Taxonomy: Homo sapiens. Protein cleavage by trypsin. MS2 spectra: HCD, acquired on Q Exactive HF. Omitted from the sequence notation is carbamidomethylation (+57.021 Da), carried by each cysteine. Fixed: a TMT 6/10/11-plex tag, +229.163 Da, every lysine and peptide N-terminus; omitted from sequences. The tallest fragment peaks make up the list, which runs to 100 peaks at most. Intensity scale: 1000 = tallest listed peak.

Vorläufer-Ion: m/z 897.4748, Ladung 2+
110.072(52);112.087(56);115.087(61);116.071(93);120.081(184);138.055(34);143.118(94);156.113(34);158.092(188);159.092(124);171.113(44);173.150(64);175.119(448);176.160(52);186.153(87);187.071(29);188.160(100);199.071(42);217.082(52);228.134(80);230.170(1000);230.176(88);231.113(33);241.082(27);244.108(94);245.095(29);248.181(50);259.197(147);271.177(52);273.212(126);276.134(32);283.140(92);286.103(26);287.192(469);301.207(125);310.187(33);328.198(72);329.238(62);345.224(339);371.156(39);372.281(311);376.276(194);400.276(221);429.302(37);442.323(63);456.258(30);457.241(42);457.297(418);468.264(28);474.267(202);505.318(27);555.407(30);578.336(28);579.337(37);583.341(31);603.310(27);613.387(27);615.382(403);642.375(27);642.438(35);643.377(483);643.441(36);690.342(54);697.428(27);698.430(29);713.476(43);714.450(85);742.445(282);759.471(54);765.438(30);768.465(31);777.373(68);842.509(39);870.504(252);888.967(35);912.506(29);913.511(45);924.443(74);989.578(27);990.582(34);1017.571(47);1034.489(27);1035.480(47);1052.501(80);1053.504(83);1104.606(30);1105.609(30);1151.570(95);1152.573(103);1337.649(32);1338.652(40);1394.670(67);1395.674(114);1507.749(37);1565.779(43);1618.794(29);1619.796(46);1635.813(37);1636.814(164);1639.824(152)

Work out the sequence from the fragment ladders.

Charge 2+ and m/z 897.4748 put the neutral mass of the precursor at 1792.935 Da.

Here is the y series, read from the C-terminus and starting from water plus a proton (19.018):
y1 175.119: +156.101 = R
y3 345.224: +170.105 = possibly A + V, or G + L/I
y4 474.267: +129.043 = E
y5 603.310: +129.043 = E
y6 690.342: +87.032 = S
y7 777.373: +87.031 = S
y8 924.443: +147.070 = F
y9 1052.501: +128.058 = Q
y10 1151.570: +99.069 = V
y11 1337.649: +186.079 = W
y12 1394.670: +57.021 = G
y13 1507.749: +113.079 = L/I
Final y -> MH+: 286.19 = G with the terminal +229.16

The b series goes from the N-terminus, and its starting value is a proton (1.007):
b1 287.192: +286.185 = G with the terminal +229.16
b2 400.276: +113.084 = L/I
b3 457.297: +57.021 = G
b4 643.377: +186.080 = W
b5 742.445: +99.068 = V
b6 870.504: +128.059 = Q
b7 1017.571: +147.067 = F
b8 1104.606: +87.035 = S

That gives GLGWVQFSSEE(170.105 Da)R; these steps do not settle the rest. Leu and Ile weigh the same, so both are written L.

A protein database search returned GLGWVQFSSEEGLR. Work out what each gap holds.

170.105 = GL (calculated 170.106)
Its calculated mass is 1792.931 Da, and the precursor gives 1792.935.

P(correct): 0.99
Peak labels: [(112.09, "immonium R-NH3"), (120.08, "immonium F"), (143.12, "internal-LG-CO"), (158.09, "y1-NH3"), (159.09, "immonium W"), (171.11, "internal-LG"), (175.12, "y1"), (187.07, "internal-EG"), (199.07, "internal-SE-H2O"), (217.08, "internal-SE"), (228.13, "internal-VQ"), (230.17, "whole tag"), (244.11, "internal-GW"), (259.20, "a1"), (271.18, "y2-NH3"), (276.13, "internal-QF"), (287.19, "b1"), (328.20, "y3-NH3"), (345.22, "y3"), (372.28, "a2"), (400.28, "b2"), (429.30, "a3"), (456.26, "y4-H2O"), (457.24, "y4-NH3"), (457.30, "b3"), (474.27, "y4"), (603.31, "y5"), (615.38, "a4"), (643.38, "b4"), (690.34, "y6"), (714.45, "a5"), (742.45, "b5"), (777.37, "y7"), (842.51, "a6"), (870.50, "b6"), (888.97, "precursor-NH3^2"), (924.44, "y8"), (989.58, "a7"), (1017.57, "b7"), (1034.49, "y9-H2O"), (1035.48, "y9-NH3"), (1052.50, "y9"), (1053.50, "y9 isotope"), (1104.61, "b8"), (1105.61, "b8 isotope"), (1151.57, "y10"), (1152.57, "y10 isotope"), (1337.65, "y11"), (1338.65, "y11 isotope"), (1394.67, "y12"), (1507.75, "y13")]